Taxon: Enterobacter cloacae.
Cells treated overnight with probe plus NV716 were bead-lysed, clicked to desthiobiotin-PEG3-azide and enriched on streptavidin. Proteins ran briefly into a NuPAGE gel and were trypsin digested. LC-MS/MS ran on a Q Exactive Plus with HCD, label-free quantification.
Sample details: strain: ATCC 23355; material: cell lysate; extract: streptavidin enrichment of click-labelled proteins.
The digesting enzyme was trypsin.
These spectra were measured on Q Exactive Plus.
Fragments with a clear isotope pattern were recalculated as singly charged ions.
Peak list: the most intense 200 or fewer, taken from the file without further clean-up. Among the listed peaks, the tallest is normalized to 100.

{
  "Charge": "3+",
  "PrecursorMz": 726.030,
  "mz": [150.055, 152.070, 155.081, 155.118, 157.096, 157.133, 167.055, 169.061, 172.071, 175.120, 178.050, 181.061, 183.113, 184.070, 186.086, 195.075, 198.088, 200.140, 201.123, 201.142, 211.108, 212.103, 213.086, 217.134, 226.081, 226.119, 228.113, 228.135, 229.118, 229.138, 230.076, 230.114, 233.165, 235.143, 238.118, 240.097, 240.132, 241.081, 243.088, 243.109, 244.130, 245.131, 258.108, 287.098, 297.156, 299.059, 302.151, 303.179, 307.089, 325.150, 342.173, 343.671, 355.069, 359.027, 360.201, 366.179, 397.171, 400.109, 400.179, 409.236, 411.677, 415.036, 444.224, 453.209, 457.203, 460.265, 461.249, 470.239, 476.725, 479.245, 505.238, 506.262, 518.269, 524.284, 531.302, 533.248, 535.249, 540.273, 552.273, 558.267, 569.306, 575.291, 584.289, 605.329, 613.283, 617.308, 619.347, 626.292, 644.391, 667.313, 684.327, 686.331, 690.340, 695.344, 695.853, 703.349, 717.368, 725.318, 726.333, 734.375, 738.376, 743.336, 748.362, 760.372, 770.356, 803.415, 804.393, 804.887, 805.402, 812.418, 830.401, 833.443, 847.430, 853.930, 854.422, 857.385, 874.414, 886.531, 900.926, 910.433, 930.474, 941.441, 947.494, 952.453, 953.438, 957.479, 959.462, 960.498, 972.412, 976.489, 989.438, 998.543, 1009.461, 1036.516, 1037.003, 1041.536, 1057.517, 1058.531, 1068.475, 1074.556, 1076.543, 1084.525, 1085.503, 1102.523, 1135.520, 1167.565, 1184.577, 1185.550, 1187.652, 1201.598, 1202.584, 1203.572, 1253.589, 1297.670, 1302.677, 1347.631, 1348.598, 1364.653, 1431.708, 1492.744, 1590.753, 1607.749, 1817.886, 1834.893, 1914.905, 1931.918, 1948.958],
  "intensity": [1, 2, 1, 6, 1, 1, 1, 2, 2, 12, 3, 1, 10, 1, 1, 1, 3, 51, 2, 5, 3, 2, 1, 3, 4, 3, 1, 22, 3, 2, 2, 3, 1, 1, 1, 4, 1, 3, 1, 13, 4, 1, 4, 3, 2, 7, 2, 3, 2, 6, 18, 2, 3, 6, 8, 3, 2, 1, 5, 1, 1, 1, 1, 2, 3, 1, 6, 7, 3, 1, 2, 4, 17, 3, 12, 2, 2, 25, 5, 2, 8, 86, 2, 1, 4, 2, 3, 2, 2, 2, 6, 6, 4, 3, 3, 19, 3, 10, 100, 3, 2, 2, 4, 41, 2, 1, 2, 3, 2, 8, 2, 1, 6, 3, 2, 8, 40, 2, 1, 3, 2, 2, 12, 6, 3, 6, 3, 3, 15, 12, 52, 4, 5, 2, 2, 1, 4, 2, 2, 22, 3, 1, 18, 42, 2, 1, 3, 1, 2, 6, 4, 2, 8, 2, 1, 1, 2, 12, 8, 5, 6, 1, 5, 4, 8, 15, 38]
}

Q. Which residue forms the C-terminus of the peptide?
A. Arginine (R)

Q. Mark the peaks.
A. [(175.120, "y1"), (303.179, "y2"), (360.201, "y3"), (461.249, "y4"), (518.269, "y5"), (575.291, "y6"), (703.349, "y7"), (760.372, "y8"), (874.414, "y9"), (989.438, "y10"), (1102.523, "y11"), (1201.598, "y12"), (1364.653, "y13"), (1492.744, "y14"), (804.393, "y15^2+"), (853.930, "y16^2+"), (1834.893, "y17"), (1948.958, "y18"), (228.135, "b2"), (342.173, "b3"), (470.239, "b4"), (569.306, "b5"), (684.327, "b6"), (812.418, "b7"), (1074.556, "b9"), (1187.652, "b10"), (1302.677, "b11"), (444.224, "y4-NH3"), (558.267, "y6-NH3"), (686.331, "y7-NH3"), (343.671, "y7-NH3^2+"), (743.336, "y8-NH3"), (857.385, "y9-NH3"), (972.412, "y10-NH3"), (1084.525, "y11-H2O"), (1085.503, "y11-NH3"), (1184.577, "y12-NH3"), (1347.631, "y13-NH3"), (738.376, "y14-NH3^2+"), (1590.753, "y15-NH3"), (1817.886, "y17-NH3"), (1931.918, "y18-NH3"), (211.108, "b2-NH3"), (325.150, "b3-NH3"), (453.209, "b4-NH3"), (552.273, "b5-NH3"), (667.313, "b6-NH3"), (957.479, "b8-H2O"), (479.245, "b8-H2O^2+"), (1057.517, "b9-NH3"), (200.140, "a2"), (172.071, "int NG"), (186.086, "int GQ"), (201.123, "int LD-CO"), (229.118, "int LD"), (230.076, "int DN"), (243.109, "int NQ"), (244.130, "int DK"), (287.098, "int DNG"), (457.203, "int NQVD"), (506.262, "int VDKY"), (201.142, "a2 13C"), (229.138, "b2 13C"), (245.131, "int DK 13C"), (804.887, "y15^2+ 13C")]

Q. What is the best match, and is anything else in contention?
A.
1. NLNQVDKYVLDNGQGGTGQR (confidence 99%)

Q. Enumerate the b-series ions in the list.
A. b2, b3, b4, b5, b6, b7, b9, b10 and b11.

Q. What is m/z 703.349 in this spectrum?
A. It is y7 at m/z 703.349: the last 7 residues (QGGTGQR), charge 1+.

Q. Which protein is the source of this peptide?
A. Multifunctional fusion protein (trpCF, A0A7H8UGB3), residues 369 to 388.